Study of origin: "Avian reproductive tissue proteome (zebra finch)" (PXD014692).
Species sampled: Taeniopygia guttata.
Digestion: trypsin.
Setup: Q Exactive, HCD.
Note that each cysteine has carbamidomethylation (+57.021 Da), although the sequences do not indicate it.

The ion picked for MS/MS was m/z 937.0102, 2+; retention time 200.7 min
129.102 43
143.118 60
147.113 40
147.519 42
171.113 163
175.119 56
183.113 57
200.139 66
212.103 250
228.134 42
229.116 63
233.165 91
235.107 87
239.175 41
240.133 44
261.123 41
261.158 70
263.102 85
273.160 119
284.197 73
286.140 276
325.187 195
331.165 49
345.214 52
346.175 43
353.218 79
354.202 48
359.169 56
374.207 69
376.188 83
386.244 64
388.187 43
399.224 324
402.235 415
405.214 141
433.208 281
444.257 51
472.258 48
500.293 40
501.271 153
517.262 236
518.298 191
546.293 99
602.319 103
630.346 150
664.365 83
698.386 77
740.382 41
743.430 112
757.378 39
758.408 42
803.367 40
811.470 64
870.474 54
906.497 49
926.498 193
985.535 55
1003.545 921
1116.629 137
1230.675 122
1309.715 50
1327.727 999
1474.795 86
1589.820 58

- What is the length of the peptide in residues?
  17 amino acid residues.

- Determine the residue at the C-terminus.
  It is lysine (K).

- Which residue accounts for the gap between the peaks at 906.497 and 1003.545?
  Observed 97.048, residue mass 97.053, matched to proline (P).

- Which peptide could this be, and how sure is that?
    LGLDFPNLPYLIDGPTK [99%]

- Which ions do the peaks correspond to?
  y1: 147.113
y3: 345.214
y4: 402.235
y5: 517.262
y6: 630.346
y7: 743.430
y8: 906.497
y9: 1003.545
y10: 1116.629
y11: 1230.675
y12: 1327.727
y12++: 664.365
y13: 1474.795
y14: 1589.820
b2: 171.113
b3: 284.197
b4: 399.224
b5: 546.293
b8: 870.474
y1-H2O: 129.102
y9-H2O: 985.535
y12-H2O: 1309.715
a2: 143.118
a5: 518.298
NL-CO internal: 200.139
PN internal: 212.103
NL internal: 228.134
LD internal: 229.116
DF-CO internal: 235.107
PY internal: 261.123
DF internal: 263.102
GLD internal: 286.140
PNL internal: 325.187
FPN internal: 359.169
LPY internal: 374.207
LDF internal: 376.188
GLDF internal: 433.208
FPNL internal: 472.258
PYLID internal: 602.319
PNLPYL internal: 698.386